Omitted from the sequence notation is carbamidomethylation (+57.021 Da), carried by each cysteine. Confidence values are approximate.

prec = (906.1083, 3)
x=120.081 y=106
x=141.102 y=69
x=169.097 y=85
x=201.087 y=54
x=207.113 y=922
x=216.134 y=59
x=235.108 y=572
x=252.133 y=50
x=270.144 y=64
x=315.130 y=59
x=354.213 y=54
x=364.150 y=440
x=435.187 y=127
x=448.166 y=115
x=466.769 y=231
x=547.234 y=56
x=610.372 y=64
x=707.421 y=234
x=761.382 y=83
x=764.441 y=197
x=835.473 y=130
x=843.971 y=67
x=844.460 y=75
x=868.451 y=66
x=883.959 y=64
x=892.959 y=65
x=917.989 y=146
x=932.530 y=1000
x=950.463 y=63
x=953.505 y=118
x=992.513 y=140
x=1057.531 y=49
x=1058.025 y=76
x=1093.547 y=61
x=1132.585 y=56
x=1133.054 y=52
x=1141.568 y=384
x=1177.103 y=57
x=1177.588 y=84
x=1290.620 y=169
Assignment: SFEAPATINSASLHPEKEFLVAGGED [90%]
Modifications: none
Elemental formula: C120H182N30O42
Calculated monoisotopic mass: 2715.3028 Da
Mass error: +0.1 ppm
Bonds covered: 8 of 25
Protein: Serine-threonine kinase receptor-associated protein (STRAP, Q9Y3F4)
Location: 219-244
Protein's organism: Homo sapiens
Stretches of unproven order: S1-F2, P5-A6, T7-I8, N9-H14, P15-L20, A22-D26
Identified fragments: 120.08 -> imm(F) | 141.10 -> internal AP-CO | 169.10 -> internal AP | 201.09 -> internal EA | 207.11 -> a(2) | 235.11 -> b(2) | 252.13 -> internal PAT-H2O | 270.14 -> internal PAT | 315.13 -> internal AGGE | 364.15 -> b(3) | 435.19 -> b(4) | 448.17 -> y(5) | 547.23 -> y(6) | 950.46 -> y(18)^2 | 1057.53 -> y(20)^2 | 1058.03 -> y(20)^2 isotope | 1133.05 -> y(22)-NH3^2 | 1141.57 -> y(22)^2 | 1290.62 -> y(12)

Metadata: The sample material stems from Homo sapiens. Fragmentation was carried out by HCD.